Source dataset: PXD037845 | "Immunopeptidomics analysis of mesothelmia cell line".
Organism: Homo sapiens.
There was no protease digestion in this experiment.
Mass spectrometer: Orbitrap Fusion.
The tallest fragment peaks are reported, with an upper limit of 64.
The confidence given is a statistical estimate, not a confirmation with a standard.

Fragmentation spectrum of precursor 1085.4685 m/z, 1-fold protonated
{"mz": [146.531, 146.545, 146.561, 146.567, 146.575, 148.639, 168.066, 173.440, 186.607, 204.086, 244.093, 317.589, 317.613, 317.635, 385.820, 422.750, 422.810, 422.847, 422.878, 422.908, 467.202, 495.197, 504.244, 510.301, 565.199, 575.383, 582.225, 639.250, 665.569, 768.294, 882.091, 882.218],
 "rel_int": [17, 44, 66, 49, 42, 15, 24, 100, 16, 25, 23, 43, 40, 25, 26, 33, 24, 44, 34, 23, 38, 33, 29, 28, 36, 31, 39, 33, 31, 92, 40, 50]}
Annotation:
- 504.244: y(4)
- 244.093: b(2) +NE
- 495.197: b(4) +NH
- 582.225: b(5) +S
- 639.250: b(6) +G
- 768.294: b(7) +E
- 565.199: b(5)-NH3
- 467.202: a(4)
Best candidate: NENHSGELW
Probability correct: 99%
Calculated mass: 1084.4574 Da
Error: +3.5 ppm
Intensity explained: 27%
Measured neutral mass: 1084.461 Da
Stretches of unproven order: N1-E2, N3-H4, L8-W9